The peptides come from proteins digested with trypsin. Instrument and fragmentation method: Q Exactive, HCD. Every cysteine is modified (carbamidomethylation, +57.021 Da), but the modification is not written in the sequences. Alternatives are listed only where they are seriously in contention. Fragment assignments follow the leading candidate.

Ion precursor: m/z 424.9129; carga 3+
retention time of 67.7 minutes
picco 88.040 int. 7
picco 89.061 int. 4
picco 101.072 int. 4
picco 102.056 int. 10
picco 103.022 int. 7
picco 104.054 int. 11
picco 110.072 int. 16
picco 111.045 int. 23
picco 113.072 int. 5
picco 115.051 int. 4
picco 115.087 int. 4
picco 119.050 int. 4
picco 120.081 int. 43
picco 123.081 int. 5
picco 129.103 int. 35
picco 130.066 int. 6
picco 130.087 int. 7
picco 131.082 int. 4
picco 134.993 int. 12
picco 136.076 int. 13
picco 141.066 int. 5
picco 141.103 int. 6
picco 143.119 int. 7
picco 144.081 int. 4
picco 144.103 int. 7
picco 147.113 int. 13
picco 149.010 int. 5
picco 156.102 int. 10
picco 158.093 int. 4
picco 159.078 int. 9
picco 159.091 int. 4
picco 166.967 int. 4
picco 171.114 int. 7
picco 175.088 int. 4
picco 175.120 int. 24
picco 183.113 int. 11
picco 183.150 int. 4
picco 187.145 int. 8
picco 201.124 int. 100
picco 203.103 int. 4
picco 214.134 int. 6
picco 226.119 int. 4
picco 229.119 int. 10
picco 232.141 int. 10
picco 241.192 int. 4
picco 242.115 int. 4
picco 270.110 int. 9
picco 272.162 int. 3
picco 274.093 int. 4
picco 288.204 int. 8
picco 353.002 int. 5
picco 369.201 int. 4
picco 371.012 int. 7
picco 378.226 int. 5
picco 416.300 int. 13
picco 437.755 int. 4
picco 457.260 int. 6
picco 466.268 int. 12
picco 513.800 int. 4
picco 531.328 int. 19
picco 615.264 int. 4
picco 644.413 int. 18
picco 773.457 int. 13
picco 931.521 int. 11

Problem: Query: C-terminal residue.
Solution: Arginine, symbol R.

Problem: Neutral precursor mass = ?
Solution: Subtract 1.00728 from the m/z and multiply the result by 3: 1271.717 Da.

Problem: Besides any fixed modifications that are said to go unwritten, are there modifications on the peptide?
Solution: None to report.

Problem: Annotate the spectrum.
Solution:
m/z 88.040: a1
m/z 102.056: immonium E
m/z 158.093: y1-NH3
m/z 175.120: y1
m/z 201.124: a2
m/z 229.119: b2
m/z 272.162: int LGT
m/z 288.204: y2
m/z 378.226: y6-H2O++
m/z 416.300: y3
m/z 437.755: y7++
m/z 457.260: y8-H2O++
m/z 466.268: y8++
m/z 513.800: y9-H2O++
m/z 531.328: y4
m/z 644.413: y5
m/z 773.457: y6
m/z 931.521: y8

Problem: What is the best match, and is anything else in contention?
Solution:
1. DILGTEIDKIR (prob. 0.99)

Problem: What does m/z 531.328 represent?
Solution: m/z 531.328, ion y4, the last 4 residues (DKIR), charge 1+.